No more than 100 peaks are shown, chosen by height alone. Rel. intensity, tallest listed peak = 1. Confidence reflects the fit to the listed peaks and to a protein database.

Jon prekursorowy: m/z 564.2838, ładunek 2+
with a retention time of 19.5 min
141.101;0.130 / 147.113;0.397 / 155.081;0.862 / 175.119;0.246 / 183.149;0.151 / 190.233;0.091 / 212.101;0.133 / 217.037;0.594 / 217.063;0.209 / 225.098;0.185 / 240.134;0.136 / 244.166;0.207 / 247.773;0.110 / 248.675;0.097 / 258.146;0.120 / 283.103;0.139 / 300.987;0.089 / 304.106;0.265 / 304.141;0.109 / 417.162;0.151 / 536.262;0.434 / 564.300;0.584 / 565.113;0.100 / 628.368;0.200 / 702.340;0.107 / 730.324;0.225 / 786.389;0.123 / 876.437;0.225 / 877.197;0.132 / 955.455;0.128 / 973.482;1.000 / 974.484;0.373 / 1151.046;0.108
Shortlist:
1. GPPTSDSELPK | 0.90
Modified residues: none
Calculated mass: 1126.5506 Da
Error: +2.2 ppm
Matched intensity: 38%
Measured neutral mass: 1126.553 Da
Order not shown by the fragments: G1-P2, T4-L9
Interpreted peaks: 147.11 [y(1)], 155.08 [b(2)], 244.17 [y(2)], 876.44 [y(8)], 973.48 [y(9)], 974.48 [y(9) 13C]

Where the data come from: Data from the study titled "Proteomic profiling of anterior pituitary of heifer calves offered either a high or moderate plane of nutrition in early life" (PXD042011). The sample was sourced from Bos taurus. Conditions of this sample: material: anterior pituitary; time: 21 weeks of age. The digesting enzyme was trypsin. Setup: Q Exactive HF, HCD.